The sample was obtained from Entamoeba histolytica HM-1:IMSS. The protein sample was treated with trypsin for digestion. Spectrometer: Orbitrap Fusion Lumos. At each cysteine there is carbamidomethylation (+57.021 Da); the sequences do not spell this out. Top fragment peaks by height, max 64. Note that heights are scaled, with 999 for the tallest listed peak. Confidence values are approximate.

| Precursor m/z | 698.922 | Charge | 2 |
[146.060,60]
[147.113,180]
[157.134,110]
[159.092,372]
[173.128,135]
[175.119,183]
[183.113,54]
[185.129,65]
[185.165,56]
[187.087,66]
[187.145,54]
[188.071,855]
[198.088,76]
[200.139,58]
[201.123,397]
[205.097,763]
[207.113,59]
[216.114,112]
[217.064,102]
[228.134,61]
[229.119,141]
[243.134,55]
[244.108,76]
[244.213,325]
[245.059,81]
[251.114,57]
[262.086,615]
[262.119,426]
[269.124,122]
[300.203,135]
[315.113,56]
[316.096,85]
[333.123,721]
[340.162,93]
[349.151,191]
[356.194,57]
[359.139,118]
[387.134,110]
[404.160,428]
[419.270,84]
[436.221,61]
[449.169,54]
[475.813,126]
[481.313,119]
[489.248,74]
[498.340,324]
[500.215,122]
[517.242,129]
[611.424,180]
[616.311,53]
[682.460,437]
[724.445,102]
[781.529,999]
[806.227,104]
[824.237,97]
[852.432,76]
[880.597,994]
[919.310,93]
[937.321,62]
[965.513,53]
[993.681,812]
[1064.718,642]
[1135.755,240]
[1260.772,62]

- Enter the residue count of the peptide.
  Number of residues: 13.

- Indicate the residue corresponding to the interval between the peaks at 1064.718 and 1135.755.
  Observed 71.037, residue mass 71.037, matched to alanine (A).

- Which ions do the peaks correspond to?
  157.134 (internal AL-CO); 175.119 (y1); 185.129 (internal AL); 198.088 (b2-CH4SO); 245.059 (b2-NH3); 262.086 (b2); 269.124 (b3-CH4SO); 315.113 (b3-H2O); 316.096 (b3-NH3); 333.123 (b3); 340.162 (b4-CH4SO); 387.134 (b4-NH3); 404.160 (b4); 481.313 (y4-NH3); 489.248 (a5); 498.340 (y4); 500.215 (b5-NH3); 517.242 (b5); 611.424 (y5); 616.311 (b6); 682.460 (y6); 781.529 (y7); 880.597 (y8); 993.681 (y9); 1064.718 (y10); 1135.755 (y11)

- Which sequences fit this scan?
  M[+15.9949]NAALVVALPLIR
Conf.: secure, 99%

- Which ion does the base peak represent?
  The annotation at m/z 781.529 is y7, which stands for the last 7 residues (VALPLIR), charge 1+.

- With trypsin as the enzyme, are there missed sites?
  Count: 0.

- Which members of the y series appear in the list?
  y1, y4, y5, y6, y7, y8, y9, y10 and y11.